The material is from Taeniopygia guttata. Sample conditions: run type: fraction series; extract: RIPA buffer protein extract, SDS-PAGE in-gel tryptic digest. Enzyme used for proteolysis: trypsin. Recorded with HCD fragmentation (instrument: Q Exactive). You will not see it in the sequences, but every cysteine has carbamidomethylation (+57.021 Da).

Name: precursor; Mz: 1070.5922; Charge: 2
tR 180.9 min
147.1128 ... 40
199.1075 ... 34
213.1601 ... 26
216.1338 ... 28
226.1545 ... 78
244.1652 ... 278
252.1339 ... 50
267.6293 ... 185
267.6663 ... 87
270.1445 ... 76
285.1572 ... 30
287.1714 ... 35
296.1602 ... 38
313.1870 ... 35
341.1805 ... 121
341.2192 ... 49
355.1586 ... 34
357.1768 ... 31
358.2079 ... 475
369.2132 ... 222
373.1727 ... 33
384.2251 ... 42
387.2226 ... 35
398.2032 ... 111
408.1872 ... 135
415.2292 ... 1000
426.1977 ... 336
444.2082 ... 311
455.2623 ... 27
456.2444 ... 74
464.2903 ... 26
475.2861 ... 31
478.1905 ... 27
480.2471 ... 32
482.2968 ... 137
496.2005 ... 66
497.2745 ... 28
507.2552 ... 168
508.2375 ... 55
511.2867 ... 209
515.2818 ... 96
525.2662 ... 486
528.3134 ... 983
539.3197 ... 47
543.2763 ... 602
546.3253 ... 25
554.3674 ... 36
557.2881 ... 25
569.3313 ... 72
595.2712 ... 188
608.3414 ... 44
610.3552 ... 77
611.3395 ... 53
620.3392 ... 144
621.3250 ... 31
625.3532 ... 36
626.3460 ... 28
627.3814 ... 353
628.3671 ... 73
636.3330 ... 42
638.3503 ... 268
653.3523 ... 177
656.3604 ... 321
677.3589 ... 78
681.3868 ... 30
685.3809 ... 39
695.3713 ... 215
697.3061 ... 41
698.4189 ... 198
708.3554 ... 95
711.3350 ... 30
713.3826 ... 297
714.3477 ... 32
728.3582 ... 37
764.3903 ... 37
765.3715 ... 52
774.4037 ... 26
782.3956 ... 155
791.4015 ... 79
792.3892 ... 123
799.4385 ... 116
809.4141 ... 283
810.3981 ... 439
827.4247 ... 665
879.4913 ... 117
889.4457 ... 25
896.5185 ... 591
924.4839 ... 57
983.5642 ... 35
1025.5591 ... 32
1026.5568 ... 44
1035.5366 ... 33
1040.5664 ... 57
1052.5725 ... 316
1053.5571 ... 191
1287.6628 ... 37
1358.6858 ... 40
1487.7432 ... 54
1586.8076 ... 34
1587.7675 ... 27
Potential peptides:
  KVAAALVEAANNVDDLAGALSK (0.55)
  VAVARERPPEGLPTQSLYR at M+1 (0.05)
  another sequence or form (0.40)
Observed mass: 2139.170 Da
Matched peaks under the best match: 147.1128 y1+ | 216.1338 y2-H2O+ | 475.2861 y5+ | 511.2867 b11-NH3++ | 528.3134 y6-H2O+ | 543.2763 y11-NH3++ | 546.3253 y6+ | 554.3674 b6+ | 626.3460 b13++ | 889.4457 y9+ | 1287.6628 y13+ | 1358.6858 y14+ | 1487.7432 y15+ | 1586.8076 y16+